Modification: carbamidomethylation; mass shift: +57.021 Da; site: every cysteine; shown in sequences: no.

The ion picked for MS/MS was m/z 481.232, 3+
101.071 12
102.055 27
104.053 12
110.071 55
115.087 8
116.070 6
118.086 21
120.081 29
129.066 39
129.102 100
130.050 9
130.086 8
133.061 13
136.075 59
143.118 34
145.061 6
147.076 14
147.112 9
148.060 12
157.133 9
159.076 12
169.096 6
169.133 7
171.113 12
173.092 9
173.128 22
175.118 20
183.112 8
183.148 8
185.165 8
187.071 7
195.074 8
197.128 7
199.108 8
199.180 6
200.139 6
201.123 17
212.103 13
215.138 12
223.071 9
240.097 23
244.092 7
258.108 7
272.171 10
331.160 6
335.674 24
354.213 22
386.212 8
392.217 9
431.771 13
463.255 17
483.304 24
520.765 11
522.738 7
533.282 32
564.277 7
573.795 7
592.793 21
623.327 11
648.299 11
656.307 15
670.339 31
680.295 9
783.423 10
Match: EQGSDAALHFNPR (0.99)
Chemical formula: C61H92N20O21 | Intensity explained: 34% | Bonds covered: 10 of 12 | Observed mass: 1440.674 Da | Order not shown by the fragments: E1-Q2
Fragment annotation:
* 101.071 = imm Q
* 102.055 = a_1+
* 110.071 = imm H
* 120.081 = imm F
* 175.118 = y_1+
* 240.097 = b_2-H2O+
* 258.108 = b_2+
* 272.171 = y_2+
* 335.674 = y_5++
* 386.212 = y_3+
* 392.217 = y_6++
* 463.255 = y_8++
* 520.765 = y_9++
* 533.282 = y_4+
* 564.277 = y_10++
* 592.793 = y_11++
* 670.339 = y_5+
* 783.423 = y_6+

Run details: Origin (species): Homo sapiens. Dissociation method: HCD.